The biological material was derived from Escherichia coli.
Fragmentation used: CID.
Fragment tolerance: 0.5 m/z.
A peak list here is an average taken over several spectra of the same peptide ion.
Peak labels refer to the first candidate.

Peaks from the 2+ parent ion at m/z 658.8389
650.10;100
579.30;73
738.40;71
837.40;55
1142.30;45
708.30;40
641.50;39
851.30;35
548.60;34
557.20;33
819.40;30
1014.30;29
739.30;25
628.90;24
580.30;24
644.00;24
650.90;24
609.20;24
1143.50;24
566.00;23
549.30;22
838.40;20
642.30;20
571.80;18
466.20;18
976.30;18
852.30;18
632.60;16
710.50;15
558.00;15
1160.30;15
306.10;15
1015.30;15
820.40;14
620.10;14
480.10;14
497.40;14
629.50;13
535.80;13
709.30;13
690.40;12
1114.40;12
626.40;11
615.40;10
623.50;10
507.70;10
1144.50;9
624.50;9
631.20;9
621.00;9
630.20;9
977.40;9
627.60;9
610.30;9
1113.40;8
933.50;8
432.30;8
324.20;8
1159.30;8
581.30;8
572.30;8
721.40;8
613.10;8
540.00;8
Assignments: 466.20 is y3 +YQR; 579.30 is y4 +I; 708.30 is y5 +E; 837.40 is y6 +E; 497.40 is y7^2+ +R; 566.00 is y8^2+ +H; 615.40 is y9^2+ +V; 324.20 is b3 +SVH; 480.10 is b4 +R; 609.20 is b5 +E; 738.40 is b6 +E; 851.30 is b7 +I; 1014.30 is b8 +Y; 1142.30 is b9 +Q; 306.10 is b3-H2O; 721.40 is b6-NH3; 650.10 is p-H2O^2+; 580.30 is y4 isotope; 610.30 is b5 isotope; 709.30 is y5 isotope; 739.30 is b6 isotope; 838.40 is y6 isotope; 852.30 is b7 isotope; 1015.30 is b8 isotope; 1143.50 is b9 isotope
Sequence: SVHREEIYQR (high, 99%)
Mods: none | Calculated mass: 1315.6633 Da | Explained intensity: 55% | Bonds covered: 9 of 9 | Order not shown by the fragments: none